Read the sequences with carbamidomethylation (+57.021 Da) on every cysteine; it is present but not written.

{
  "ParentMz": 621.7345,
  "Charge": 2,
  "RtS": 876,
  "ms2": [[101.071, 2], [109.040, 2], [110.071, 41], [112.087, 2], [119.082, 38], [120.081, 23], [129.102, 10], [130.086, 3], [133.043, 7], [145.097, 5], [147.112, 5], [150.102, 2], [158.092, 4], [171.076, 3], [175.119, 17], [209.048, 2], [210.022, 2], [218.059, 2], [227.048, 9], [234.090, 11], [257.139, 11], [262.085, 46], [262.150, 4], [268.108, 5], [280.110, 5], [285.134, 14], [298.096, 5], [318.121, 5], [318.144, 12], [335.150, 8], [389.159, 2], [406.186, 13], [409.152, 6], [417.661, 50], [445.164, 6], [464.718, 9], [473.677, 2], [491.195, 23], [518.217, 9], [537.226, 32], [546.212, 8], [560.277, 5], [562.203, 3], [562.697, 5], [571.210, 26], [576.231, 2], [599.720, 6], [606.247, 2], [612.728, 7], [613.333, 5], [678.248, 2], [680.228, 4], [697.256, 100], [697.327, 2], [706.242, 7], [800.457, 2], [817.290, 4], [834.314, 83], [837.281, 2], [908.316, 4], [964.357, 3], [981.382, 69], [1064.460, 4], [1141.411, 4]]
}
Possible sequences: {"TCFHCMACR": "confident"}
Modified residues: only the fixed ones; Monoisotopic mass: 1241.4562 Da; Matched intensity: 81%; Bond coverage: 8 of 8; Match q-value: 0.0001; From protein: Cysteine and glycine-rich protein 3 (CSRP3, P50461); Position in protein: 33-41; Organism: Homo sapiens; Measured neutral mass: 1241.454 Da
Annotated peaks: {"imm H": 110.071, "imm R-NH3": 112.087, "imm F": 120.081, "imm C(cam)": 133.043, "y1-NH3": 158.092, "y1": 175.119, "a2": 234.090, "int(FH-CO)": 257.139, "b2": 262.085, "int(FH)": 285.134, "int(HC)": 298.096, "y2-NH3": 318.121, "y2": 335.150, "y3-NH3": 389.159, "y3": 406.186, "b3": 409.152, "y6++": 417.661, "int(CFH)": 445.164, "y7++": 491.195, "a4": 518.217, "y4": 537.226, "b4": 546.212, "y8-NH3++": 562.697, "y8++": 571.210, "prec-H2O++": 612.728, "a5": 678.248, "y5-NH3": 680.228, "y5": 697.256, "b5": 706.242, "y6-NH3": 817.290, "y6": 834.314, "b6": 837.281, "b7": 908.316, "y7-NH3": 964.357, "y7": 981.382, "y8": 1141.411}

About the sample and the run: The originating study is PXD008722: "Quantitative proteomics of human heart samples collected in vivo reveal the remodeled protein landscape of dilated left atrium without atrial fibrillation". Sample from Homo sapiens. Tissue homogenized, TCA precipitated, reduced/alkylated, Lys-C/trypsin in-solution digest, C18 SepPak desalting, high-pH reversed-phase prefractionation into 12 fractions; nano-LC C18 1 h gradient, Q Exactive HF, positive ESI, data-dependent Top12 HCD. The peptides result from digestion with trypsin. Peptide fragmentation: HCD.